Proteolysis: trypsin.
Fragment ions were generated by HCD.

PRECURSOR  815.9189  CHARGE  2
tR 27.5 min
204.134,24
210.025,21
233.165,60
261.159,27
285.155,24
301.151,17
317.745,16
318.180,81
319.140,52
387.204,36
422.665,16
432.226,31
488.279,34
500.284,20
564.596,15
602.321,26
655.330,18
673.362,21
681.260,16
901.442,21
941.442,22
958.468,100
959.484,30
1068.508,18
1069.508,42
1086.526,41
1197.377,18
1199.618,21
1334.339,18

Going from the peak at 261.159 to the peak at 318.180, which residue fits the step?
Subtraction gives 57.021, which matches the residue mass of glycine (G) (57.021).

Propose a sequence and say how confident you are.
LFGNLQGNNANGINGK, confident, 99%

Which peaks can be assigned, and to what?
958.468  b9
318.180  b3
233.165  a2
319.140  int. FGN
1069.508  y11-NH3
1086.526  y11
488.279  y5
432.226  b4
261.159  b2
602.321  y6
285.155  int. GNL
204.134  y2
941.442  b9-NH3
901.442  y9
1199.618  y12
673.362  b6
301.151  y3-NH3

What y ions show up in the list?
y2, y5, y6, y9, y11 and y12.

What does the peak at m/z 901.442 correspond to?
What appears at m/z 901.442 is y9, namely the last 9 residues (NNANGINGK), charge 1+.

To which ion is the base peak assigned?
m/z 958.468 is b9: the first 9 residues (LFGNLQGNN), charge 1+.

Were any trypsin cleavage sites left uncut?
None were missed.